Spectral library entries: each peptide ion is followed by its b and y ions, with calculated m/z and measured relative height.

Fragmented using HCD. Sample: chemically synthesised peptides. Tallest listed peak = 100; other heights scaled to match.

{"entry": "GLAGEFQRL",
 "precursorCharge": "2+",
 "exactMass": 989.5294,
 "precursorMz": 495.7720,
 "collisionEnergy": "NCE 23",
 "masses": [132.102,171.113,242.150,288.203,299.171,346.690,375.201,410.719,416.262,428.214,430.225,467.261,563.330,575.282,692.373,703.341,749.394,820.431,859.442],
 "heights": [2,56,26,9,6,3,3,59,14,7,6,4,48,3,19,2,87,100,1],
 "annotation": ["y1","b2","b3","y2","b4","y5++","y6++","y7++","y3","b5","b8++","y8++","y4","b6","y5","b7","y6","y7","b8"]}

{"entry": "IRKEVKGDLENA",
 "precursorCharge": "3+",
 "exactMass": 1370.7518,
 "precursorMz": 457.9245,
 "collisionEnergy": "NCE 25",
 "masses": [204.098,270.192,377.750,463.775,520.317,527.330,584.838,626.398,641.859,754.493],
 "heights": [20,2,3,10,43,2,100,2,42,1],
 "annotation": ["y2","b2","b6++","b8++","b9++","b4","b10++","b5","b11++","b6"]}

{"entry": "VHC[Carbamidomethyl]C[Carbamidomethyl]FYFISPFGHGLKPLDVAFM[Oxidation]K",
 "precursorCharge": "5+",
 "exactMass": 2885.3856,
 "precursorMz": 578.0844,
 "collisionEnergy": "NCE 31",
 "masses": [147.113,237.135,279.102,294.148,352.636,397.165,434.167,441.217,457.920,468.747,476.927,512.254,525.950,532.794,557.196,558.301,587.312,611.322,617.847,625.006,686.376,704.264,714.887,726.349,788.421,836.948,867.328,880.464,936.486,937.006,1014.396,1064.581,1234.686],
 "heights": [18,29,3,25,10,26,6,18,3,34,4,22,10,8,67,100,87,29,12,7,16,99,24,23,22,54,60,68,32,12,21,4,5],
 "annotation": ["y1","b2","b4++","y2","b5++","b3","b6++","y3","y12+++","y8++","y13+++","y4","y14+++","y9++","b4","y15+++","y16+++","y5","y11++","y17+++","y12++","b5","y13++","y6","y14++","y15++","b6","y16++","y8","y17++","b7","y9","y11"]}

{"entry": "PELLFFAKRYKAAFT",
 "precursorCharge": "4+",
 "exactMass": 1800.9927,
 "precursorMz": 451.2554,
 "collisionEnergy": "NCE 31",
 "masses": [120.066,227.103,267.134,340.187,352.538,401.561,453.271,488.950,492.785,512.629,528.303,561.652,600.339,601.838,675.372,731.914,732.922,1055.600],
 "heights": [100,94,6,92,8,6,45,8,7,19,75,37,20,82,25,13,5,5],
 "annotation": ["y1","b2","y2","b3","y9+++","y10+++","b4","b12+++","y8++","b13+++","y9++","b14+++","b5","y10++","y11++","y12++","b12++","y9"]}

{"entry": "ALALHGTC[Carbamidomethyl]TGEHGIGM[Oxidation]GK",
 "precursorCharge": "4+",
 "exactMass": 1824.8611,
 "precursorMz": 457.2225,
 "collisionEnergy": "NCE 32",
 "masses": [147.113,185.128,204.134,256.166,351.170,358.181,408.191,422.703,451.213,486.547,501.737,521.275,524.242,547.921,578.297,581.753,585.615,632.276,660.787,729.317,844.398,901.420,1002.467],
 "heights": [9,44,15,2,4,28,16,1,5,100,6,7,13,29,33,10,10,7,40,15,1,4,4],
 "annotation": ["y1","b2","y2","b3","y3","y7++","y4","y8++","y9++","y14+++","y10++","y5","y15+++","y16+++","y6","y11++","y17+++","y12++","y13++","y14++","y8","y9","y10"]}

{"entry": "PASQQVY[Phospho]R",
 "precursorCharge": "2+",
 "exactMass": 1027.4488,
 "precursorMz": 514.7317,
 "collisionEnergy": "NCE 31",
 "masses": [169.097,175.119,256.129,418.149,517.217,645.276,860.366,931.403],
 "heights": [63,50,19,18,29,13,100,65],
 "annotation": ["b2","y1","b3","y2","y3","y4","y6","y7"]}

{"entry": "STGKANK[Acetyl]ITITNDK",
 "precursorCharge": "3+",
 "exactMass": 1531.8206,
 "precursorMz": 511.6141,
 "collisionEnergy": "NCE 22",
 "masses": [189.087,295.661,346.185,365.198,374.203,376.183,402.727,421.740,472.264,477.230,487.779,559.283,590.314,672.878,691.362,723.402,729.389,804.446,842.473,943.521],
 "heights": [14,1,10,46,1,3,3,18,15,20,2,2,21,64,100,7,28,12,9,2],
 "annotation": ["b2","y5++","y6++","b7++","b4","y3","y7++","b8++","b9++","y4","y8++","b6","y5","y12++","y6","y13++","b7","y7","b8","b9"]}

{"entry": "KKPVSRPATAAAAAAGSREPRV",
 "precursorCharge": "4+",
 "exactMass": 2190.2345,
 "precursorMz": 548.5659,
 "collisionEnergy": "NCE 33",
 "masses": [129.102,257.197,371.240,580.315,613.338,640.025,645.689,688.387,748.402],
 "heights": [14,6,6,1,6,2,100,8,1],
 "annotation": ["b2++","b2","y3","y18+++","y19+++","b20+++","y20+++","y21+++","y16++"]}

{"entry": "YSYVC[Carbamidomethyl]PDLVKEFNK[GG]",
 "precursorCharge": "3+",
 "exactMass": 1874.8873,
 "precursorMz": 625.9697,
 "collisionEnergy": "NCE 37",
 "masses": [251.103,261.156,375.199,414.166,513.234,522.267,602.322,651.310,779.405,878.473,991.557,1106.584,1203.637,1363.667],
 "heights": [100,57,24,15,5,15,10,7,43,20,10,8,35,5],
 "annotation": ["b2","y1","y2","b3","b4","y3","y9++","y4","y5","y6","y7","y8","y9","y10"]}

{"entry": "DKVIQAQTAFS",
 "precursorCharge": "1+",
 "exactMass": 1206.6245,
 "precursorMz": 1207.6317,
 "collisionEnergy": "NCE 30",
 "masses": [244.129,343.198,456.282,584.340,655.377,783.436,884.484,955.521,1102.589],
 "heights": [51,100,69,58,91,100,61,78,76],
 "annotation": ["b2","b3","b4","b5","b6","b7","b8","b9","b10"]}

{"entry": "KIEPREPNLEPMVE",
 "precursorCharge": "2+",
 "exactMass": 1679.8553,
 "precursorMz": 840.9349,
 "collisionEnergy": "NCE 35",
 "masses": [148.060,242.186,247.129,371.229,475.222,603.828,652.354,717.874,753.425,767.408,964.521,1077.605,1206.648,1310.641,1439.683],
 "heights": [48,10,48,14,58,46,48,15,17,11,13,18,100,21,10],
 "annotation": ["y1","b2","y2","b3","y4","b10++","b11++","b12++","b6","b13++","b8","b9","b10","y11","y12"]}

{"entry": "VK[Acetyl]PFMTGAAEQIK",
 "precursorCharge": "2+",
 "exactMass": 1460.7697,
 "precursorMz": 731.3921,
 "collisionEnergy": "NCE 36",
 "masses": [147.113,260.197,270.181,388.255,517.298,588.335,596.805,659.372,681.858,716.394,817.441,948.482,1095.550,1192.603],
 "heights": [10,12,86,17,23,32,8,14,2,43,59,59,28,100],
 "annotation": ["y1","y2","b2","y3","y4","y5","y11++","y6","y12++","y7","y8","y9","y10","y11"]}

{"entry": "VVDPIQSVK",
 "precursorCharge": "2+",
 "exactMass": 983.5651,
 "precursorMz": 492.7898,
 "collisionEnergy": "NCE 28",
 "masses": [147.113,199.144,314.171,333.213,336.208,393.721,443.256,461.272,574.356,671.409,786.436,885.504],
 "heights": [1,29,13,4,11,6,2,5,3,61,100,14],
 "annotation": ["y1","b2","b3","y3","y6++","y7++","y8++","y4","y5","y6","y7","y8"]}